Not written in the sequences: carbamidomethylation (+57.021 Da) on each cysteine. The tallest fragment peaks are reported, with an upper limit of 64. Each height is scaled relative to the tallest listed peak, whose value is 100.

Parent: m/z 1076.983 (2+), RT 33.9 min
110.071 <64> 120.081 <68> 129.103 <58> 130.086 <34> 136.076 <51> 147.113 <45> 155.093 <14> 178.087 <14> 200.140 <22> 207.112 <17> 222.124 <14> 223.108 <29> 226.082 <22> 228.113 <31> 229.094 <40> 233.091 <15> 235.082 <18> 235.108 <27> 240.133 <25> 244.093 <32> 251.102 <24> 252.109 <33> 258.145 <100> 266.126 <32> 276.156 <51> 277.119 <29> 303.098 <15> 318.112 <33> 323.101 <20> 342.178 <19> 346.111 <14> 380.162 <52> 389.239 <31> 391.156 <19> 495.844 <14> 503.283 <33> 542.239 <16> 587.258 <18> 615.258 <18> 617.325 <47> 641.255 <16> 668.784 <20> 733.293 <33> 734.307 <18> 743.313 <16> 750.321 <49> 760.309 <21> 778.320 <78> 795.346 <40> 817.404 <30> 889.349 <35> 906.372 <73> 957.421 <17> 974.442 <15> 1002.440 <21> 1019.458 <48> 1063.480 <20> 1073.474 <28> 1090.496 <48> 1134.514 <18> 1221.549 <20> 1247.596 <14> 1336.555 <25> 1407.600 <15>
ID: YSFENHQLAMDAENNIEK
Estimated confidence: 0.99
Mods: none
Elemental formula: C92H137N25O33S
Calculated monoisotopic mass: 2151.9531 Da
Share of listed intensity explained: 79%
Bonds covered: 14 of 17
Residues whose order the peaks leave open: Y1-S2, F3-N5
Ions assigned: 147.113 y1+; 276.156 y2+; 389.239 y3+; 503.283 y4+; 617.325 y5+; 817.404 y7+; 1063.480 y9+; 1134.514 y10+; 1247.596 y11+; 251.102 b2+; 641.255 b5+; 778.320 b6+; 906.372 b7+; 1019.458 b8+; 1090.496 b9+; 1221.549 b10+; 1336.555 b11+; 668.784 b11++; 1407.600 b12+; 129.103 y1-H2O+; 130.086 y1-NH3+; 258.145 y2-H2O+; 233.091 b2-H2O+; 380.162 b3-H2O+; 760.309 b6-H2O+; 889.349 b7-NH3+; 1002.440 b8-NH3+; 1073.474 b9-NH3+; 223.108 a2+; 750.321 a6+; 207.112 internal-SF-CO; 226.082 internal-EN-H2O; 229.094 internal-NN; 235.108 internal-SF; 244.093 internal-EN; 252.109 internal-NH; 266.126 internal-HQ; 277.119 internal-FE; 318.112 internal-AMD; 342.178 internal-NNI; 110.071 immonium H; 120.081 immonium F; 136.076 immonium Y

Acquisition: Ion dissociation was performed by HCD. These are synthetic peptides, not a digest.